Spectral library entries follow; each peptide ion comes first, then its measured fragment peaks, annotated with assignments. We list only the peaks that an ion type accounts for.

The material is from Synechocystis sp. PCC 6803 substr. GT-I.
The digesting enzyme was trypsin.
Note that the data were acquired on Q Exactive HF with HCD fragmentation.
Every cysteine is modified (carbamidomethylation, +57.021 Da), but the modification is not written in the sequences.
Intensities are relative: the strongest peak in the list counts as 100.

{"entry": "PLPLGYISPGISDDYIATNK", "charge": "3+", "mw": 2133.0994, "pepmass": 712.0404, "masses": [147.1127,155.0814,183.1492,203.0663,211.1442,242.1134,261.1557,268.1654,308.1967,318.0930,324.2279,355.1975,362.2032,415.2296,421.2803,431.2287,433.2403,470.2247,478.3022,481.1563,544.3130,546.3243,585.2515,631.3452,641.3657,647.3196,690.8356,709.3876,726.4572,754.4496,813.4875,823.4693,824.4111,841.4817,939.4414,995.5562,1008.4635,1026.4739,1139.5577,1196.5779,1293.6324,1380.6641], "heights": [8,30,45,7,36,14,22,31,7,13,13,14,33,8,10,37,57,9,15,9,27,29,11,24,65,59,9,24,9,32,8,10,26,30,31,39,9,100,12,28,33,9], "ion": ["y1","int PG","a2","int SD","b2","int SPG","y2","int PLG","b3","int SDD","int LPL","y6(2+)","y3","y4-H2O","b4","int PLGY","y4","y8(2+)","b5","int SDDY","int PLGYI","y5","int PGISDD","int PLGYIS","b6","y12(2+)","y13(2+)","y6","a7","b7","a8","b8-H2O","y7","b8","y8","b10","y9-H2O","y9","y10","y11","y12","y13"]}
Posterior probability: 99%